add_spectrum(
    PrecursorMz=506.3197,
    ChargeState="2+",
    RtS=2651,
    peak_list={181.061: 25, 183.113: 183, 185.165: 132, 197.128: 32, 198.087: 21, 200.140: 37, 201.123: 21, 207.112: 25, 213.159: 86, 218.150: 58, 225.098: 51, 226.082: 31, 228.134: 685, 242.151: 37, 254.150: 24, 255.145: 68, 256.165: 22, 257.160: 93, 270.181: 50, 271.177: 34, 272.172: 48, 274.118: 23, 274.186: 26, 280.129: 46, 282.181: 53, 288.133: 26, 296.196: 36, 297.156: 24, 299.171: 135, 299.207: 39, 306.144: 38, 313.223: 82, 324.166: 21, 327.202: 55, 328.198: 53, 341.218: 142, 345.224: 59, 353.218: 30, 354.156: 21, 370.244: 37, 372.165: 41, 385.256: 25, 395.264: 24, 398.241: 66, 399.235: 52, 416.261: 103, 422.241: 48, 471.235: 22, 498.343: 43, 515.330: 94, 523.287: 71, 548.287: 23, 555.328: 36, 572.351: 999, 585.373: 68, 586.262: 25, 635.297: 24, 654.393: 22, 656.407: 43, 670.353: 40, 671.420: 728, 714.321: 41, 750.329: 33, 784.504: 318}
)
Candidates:
1. GAVLVGVAAVR: very high
Modified residues: none
Calculated mass: 1010.6237 Da
Bonds covered: 7 of 10
Organism: Leishmania mexicana
Order not shown by the fragments: G1-V3, V10-R11
Annotated peaks: 185.165 VL-CO internal; 200.140 a3; 213.159 VL internal; 228.134 b3; 242.151 VAA internal; 256.165 VGV internal; 257.160 y2-NH3; 270.181 LVG internal; 274.186 y2; 299.171 GVAA internal; 313.223 a4; 327.202 VGVA internal; 328.198 y3-NH3; 341.218 b4; 345.224 y3; 399.235 y4-NH3; 416.261 y4; 515.330 y5; 555.328 y6-NH3; 572.351 y6; 654.393 y7-NH3; 671.420 y7; 784.504 y8

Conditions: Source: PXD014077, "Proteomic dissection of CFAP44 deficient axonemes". Source organism: Leishmania mexicana MHOM/GT/2001/U1103. The sample: strain: MHOM/GT/2001/U1103 Cas9 T7; material: flagellar skeletons (axonemes) of promastigotes; genotype: parental (Cas9 T7); extract: detergent- and salt-insoluble flagellar skeleton fraction. The sample was digested using trypsin. Instrument: Q Exactive (fragmentation by HCD).